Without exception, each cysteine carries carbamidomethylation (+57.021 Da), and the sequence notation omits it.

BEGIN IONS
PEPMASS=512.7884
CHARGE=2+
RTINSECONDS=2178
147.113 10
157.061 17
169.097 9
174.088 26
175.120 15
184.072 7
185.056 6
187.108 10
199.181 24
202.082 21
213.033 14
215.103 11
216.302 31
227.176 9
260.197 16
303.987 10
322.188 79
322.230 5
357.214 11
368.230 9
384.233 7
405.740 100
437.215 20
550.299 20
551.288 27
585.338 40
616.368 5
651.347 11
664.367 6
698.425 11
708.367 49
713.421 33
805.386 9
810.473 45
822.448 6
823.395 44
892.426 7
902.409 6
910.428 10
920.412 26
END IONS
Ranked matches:
- VDPPVQEIK (99%)
Chemical formula: C46H77N11O15; Share of listed intensity explained: 30%; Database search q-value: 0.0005; Protein: Uncharacterized protein cngb1a isoform X1 (cngb1a, A0A8M3AS70); Location: 144-152; Residues whose order the peaks leave open: V1-D2, V5-E7
What each peak is:
405.74	y7(2+)
810.47	y7
713.42	y6
260.20	y2
357.21	y6(2+)
215.10	b2
147.11	y1
187.11	a2
664.37	internal PPVQEI
616.37	y5

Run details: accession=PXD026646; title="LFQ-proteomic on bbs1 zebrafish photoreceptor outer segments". The biological material was derived from Danio rerio. Sample conditions: material: photoreceptor outer segments (retina); genotype: bbs1 knockout; time: adult, 5 months; extract: sucrose gradient enriched outer segments. Cleavage enzyme: trypsin. Instrument: Q Exactive HF (fragmentation by HCD).